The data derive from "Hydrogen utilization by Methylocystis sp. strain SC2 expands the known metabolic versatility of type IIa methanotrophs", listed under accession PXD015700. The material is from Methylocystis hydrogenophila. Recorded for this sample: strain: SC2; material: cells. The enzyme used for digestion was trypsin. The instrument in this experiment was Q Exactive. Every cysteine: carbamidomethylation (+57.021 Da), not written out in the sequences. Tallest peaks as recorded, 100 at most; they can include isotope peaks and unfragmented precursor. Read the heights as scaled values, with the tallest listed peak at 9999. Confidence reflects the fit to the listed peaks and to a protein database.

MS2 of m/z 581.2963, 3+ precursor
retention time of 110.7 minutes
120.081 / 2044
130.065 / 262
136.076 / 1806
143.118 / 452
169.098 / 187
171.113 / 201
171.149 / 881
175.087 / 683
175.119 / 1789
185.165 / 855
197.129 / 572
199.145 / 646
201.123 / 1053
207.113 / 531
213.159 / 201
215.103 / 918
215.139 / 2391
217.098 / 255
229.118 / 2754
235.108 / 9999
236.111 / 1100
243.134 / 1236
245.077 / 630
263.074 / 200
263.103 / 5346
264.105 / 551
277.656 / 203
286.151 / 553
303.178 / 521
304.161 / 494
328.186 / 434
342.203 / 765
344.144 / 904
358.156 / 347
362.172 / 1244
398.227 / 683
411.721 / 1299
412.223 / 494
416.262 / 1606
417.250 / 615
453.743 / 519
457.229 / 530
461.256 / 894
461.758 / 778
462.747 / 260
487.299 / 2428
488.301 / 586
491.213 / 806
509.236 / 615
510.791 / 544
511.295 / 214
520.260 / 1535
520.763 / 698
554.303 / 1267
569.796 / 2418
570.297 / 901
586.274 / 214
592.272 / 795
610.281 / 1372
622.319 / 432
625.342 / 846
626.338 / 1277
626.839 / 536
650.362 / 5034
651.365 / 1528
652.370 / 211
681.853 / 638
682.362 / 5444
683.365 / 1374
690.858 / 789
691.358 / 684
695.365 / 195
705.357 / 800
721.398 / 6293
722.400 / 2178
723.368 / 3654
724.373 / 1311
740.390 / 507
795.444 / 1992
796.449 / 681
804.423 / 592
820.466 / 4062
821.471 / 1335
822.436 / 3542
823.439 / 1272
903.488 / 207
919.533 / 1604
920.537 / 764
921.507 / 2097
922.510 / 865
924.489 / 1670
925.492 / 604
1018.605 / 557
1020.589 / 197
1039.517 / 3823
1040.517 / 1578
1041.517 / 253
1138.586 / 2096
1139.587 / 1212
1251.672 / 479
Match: DFVEIVDELGAHIER [99%]
Elemental formula: C77H120N20O26 | Precursor mass error: -0.7 ppm | Bond coverage: 12 of 14 | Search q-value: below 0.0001 | Observed mass: 1740.867 Da
Identified fragments:
a2	235.108
y6	682.362
b2	263.103
y9	1039.517
int. VE	229.118
y10^2	569.796
int. EI-CO	215.139
y10	1138.586
immonium F	120.081
y7	795.444
y1	175.119
y8	924.489
y9 M+1	1040.517
y9^2	520.260
y6 M+1	683.365
y11^2	626.338
y4	554.303
b3	362.172
int. EI	243.134
y10 M+1	1139.587
a2 M+1	236.111
int. VE-CO	201.123
int. VD	215.103
int. VDE	344.144
y10^2 M+1	570.297
int. IV-CO	185.165
y5	625.342
b4	491.213
y12^2	690.858
int. VEI	342.203
y9^2 M+1	520.763
y12^2 M+1	691.358
y7^2	398.227
y7 M+1	796.449
y12-H2O^2	681.853
int. DE	245.077
y8 M+1	925.492
y2-H2O	286.151
b2 M+1	264.105
y11^2 M+1	626.839
int. EIVD	457.229
y8-H2O^2	453.743
y13^2	740.390
y2	304.161
y11	1251.672
int. LG-CO	143.118
int. IVD	328.186
y8^2	462.747
y9 M+2	1041.517
y4^2	277.656
int. LG	171.113
int. IV	213.159